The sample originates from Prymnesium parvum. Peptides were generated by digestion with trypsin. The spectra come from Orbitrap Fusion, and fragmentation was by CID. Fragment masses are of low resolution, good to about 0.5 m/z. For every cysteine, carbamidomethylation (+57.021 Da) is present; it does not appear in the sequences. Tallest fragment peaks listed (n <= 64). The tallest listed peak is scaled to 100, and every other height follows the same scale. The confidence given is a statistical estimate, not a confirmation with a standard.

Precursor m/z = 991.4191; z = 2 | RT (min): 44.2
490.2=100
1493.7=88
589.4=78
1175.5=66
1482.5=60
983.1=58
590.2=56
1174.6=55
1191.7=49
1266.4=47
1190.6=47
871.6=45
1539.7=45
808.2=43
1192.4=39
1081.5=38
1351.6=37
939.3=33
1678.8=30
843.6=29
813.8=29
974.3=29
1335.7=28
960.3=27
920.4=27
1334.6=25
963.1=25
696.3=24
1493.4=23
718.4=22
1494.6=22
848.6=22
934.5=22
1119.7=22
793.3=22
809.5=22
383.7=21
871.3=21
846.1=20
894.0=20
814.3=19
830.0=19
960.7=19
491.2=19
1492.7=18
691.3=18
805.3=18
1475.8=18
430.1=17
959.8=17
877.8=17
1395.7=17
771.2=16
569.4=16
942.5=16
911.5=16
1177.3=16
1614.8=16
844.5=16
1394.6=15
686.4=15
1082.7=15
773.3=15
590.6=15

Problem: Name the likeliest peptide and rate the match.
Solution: AAVDSGM[Oxidation]CPNDMQVGQTGK
Conf.: near certain
Runners-up: none found

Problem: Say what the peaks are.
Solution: 490.2 -> y5 | 589.4 -> y6 | 1174.6 -> y11 | 808.2 -> b8 | 920.4 -> y17++ | 1334.6 -> y12 | 848.6 -> y8 | 491.2 -> y5 M+1 | 1492.7 -> b14 | 911.5 -> y17-H2O++